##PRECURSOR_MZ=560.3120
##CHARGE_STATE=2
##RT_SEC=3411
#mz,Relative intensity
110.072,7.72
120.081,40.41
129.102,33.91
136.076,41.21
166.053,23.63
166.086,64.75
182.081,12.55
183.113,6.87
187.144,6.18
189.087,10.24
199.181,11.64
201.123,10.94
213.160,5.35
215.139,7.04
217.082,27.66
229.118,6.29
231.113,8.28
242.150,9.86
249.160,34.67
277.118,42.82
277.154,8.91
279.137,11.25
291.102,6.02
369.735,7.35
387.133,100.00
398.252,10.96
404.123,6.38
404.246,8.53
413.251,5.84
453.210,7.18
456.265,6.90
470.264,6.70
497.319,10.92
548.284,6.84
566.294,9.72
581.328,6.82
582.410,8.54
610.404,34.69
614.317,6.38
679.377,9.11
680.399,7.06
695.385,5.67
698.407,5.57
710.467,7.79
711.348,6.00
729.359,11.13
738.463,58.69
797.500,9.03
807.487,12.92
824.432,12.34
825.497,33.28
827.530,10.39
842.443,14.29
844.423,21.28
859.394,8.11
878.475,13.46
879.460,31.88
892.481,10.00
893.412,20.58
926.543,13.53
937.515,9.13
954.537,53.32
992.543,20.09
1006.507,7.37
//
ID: LQRVLQSEF
Match probability: 0.99
Formula: C50H82N14O15; Calculated monoisotopic mass: 1118.6084 Da; Backbone bonds with an ion: 7 of 8; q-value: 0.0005; Protein match: Protein lin-7 homolog C (LIN7C, Q9NUP9); Protein positions: 38-46; Order not shown by the fragments: L1-Q2
Fragment assignments: 120.081 immonium F | 166.086 y1 | 189.087 int(SE-CO) | 213.160 int(VL) | 217.082 int(SE) | 242.150 b2 | 277.118 y2-H2O | 369.735 b6^2+ | 398.252 b3 | 404.246 b7-H2O^2+ | 413.251 b7^2+ | 497.319 b4 | 582.410 a5 | 610.404 b5 | 710.467 a6 | 738.463 b6 | 797.500 a7 | 807.487 b7-H2O | 825.497 b7 | 878.475 y7 | 926.543 a8 | 937.515 b8-NH3 | 954.537 b8

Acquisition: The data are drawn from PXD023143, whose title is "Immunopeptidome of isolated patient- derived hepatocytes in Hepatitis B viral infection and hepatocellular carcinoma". This one is from Homo sapiens. The sample: extract: HLA-I bound peptides (immunoprecipitation). No digest: the peptides were measured without adding a protease. Tandem mass spectra were obtained on Orbitrap Fusion Lumos by means of HCD fragmentation.